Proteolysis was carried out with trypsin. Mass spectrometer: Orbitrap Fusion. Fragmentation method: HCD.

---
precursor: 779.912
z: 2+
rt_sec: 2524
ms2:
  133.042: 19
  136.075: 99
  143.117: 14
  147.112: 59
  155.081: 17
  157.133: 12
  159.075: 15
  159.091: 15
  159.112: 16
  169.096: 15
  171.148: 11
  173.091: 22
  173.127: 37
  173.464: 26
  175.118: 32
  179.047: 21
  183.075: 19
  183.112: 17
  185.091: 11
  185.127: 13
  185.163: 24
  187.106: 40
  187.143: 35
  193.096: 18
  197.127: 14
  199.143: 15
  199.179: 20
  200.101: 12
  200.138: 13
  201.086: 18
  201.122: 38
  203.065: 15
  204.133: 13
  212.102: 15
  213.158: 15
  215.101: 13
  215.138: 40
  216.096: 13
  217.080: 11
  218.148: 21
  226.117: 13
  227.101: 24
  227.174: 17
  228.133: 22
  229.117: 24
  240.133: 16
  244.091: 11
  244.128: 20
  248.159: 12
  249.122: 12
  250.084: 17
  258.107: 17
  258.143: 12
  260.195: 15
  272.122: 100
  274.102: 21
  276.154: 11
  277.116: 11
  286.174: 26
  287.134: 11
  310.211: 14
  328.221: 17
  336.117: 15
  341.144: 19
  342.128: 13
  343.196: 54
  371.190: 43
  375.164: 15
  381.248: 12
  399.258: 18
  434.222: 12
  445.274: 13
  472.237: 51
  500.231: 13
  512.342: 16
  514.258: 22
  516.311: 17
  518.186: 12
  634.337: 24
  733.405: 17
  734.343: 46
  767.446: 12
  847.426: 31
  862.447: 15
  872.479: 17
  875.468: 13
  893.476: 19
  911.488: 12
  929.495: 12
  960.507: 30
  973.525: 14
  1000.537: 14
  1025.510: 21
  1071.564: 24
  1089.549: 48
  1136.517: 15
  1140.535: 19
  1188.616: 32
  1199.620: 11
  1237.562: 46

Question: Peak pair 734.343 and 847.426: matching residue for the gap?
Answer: The separation is 113.083, consistent with leucine or isoleucine (L/I) at residue mass 113.084.

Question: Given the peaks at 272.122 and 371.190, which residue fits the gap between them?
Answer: Spacing 99.068 -> valine (V), residue mass 99.068.

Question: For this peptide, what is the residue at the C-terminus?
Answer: It is lysine (K).

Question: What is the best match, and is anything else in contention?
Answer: VGDVVEIIGYHETK
Confidence in the match: very strong

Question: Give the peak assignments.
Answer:
imm Y	136.075
y1	147.112
a3	244.128
y2	248.159
b3	272.122
a4	343.196
b4	371.190
y4	514.258
y6	734.343
y7	847.426
y8	960.507
y9	1089.549
y10	1188.616